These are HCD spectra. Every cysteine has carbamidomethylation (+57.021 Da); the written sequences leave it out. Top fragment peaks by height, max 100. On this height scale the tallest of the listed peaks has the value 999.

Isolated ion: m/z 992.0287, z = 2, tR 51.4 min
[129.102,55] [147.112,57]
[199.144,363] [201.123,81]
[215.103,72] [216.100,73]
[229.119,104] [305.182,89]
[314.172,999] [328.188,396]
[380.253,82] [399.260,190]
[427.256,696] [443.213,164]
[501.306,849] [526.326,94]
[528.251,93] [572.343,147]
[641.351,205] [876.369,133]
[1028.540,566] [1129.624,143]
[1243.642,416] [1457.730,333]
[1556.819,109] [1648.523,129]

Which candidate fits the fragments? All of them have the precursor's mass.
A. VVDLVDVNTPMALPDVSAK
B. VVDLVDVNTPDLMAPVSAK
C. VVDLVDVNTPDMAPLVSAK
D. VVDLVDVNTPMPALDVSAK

Pick B, VVDLVDVNTPDLMAPVSAK.

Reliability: almost certain, 99%
Ions assigned:
m/z 314.172: b3+
m/z 501.306: y5+
m/z 427.256: b4+
m/z 1028.540: y10+
m/z 1243.642: y12+
m/z 328.188: int(VDL)
m/z 199.144: b2+
m/z 1457.730: y14+
m/z 641.351: b6+
m/z 399.260: a4+
m/z 443.213: int(DLVD)
m/z 572.343: y6+
m/z 1556.819: y15+
m/z 229.119: int(DL)
m/z 526.326: b5+
m/z 528.251: int(PDLMA)
m/z 305.182: y3+
m/z 201.123: y2-NH3+
m/z 216.100: int(NT)
m/z 215.103: int(VD)
m/z 147.112: y1+
m/z 129.102: y1-H2O+